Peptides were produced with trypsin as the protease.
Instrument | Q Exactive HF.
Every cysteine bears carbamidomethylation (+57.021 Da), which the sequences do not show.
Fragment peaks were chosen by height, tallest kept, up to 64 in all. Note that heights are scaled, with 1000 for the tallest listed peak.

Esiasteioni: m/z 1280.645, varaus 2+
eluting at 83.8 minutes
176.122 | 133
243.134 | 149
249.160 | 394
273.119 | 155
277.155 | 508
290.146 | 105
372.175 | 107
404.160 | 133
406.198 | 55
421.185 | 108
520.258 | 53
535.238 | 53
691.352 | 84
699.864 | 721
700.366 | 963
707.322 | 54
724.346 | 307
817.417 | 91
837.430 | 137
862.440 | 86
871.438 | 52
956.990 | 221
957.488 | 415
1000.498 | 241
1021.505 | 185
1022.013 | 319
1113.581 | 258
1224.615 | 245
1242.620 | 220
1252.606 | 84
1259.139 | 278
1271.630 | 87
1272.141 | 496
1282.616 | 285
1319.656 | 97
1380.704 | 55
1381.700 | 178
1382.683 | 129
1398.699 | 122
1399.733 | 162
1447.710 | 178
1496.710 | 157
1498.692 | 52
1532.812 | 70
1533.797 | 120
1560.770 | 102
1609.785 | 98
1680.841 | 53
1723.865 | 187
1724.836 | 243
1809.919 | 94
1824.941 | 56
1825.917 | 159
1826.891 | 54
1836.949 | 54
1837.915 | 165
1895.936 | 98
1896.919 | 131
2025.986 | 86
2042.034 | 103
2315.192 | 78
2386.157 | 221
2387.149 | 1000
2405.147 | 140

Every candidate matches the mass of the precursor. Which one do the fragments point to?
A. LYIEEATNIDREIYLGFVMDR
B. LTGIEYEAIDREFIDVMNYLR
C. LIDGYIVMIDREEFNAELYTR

Best fit: A

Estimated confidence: 99%
Annotated peaks:
ion	m/z
y11²⁺ isotope	700.366
y11²⁺	699.864
b2	277.155
parent-NH3²⁺	1272.141
y16²⁺ isotope	957.488
a2	249.160
y17²⁺ isotope	1022.013
y6	724.346
y9	1113.581
y10-H2O	1224.615
y8	1000.498
y16²⁺	956.990
b20	2386.157
y10	1242.620
b14	1723.865
y17²⁺	1021.505
y11-NH3	1381.700
b12	1447.710
y12-NH3	1496.710
y2-NH3	273.119
int IE	243.134
y7	837.430
y3-NH3	404.160
y11	1398.699
y3	421.185
int IEE	372.175
y2	290.146
y17	2042.034
b13	1560.770
y13-NH3	1609.785
y16-NH3	1895.936
parent-H2O²⁺	1271.630
b14²⁺	862.440
y11-NH3²⁺	691.352
int YIE	406.198
y11-H2O	1380.704
b15	1836.949
y6-NH3	707.322
y4	520.258
int YIEE	535.238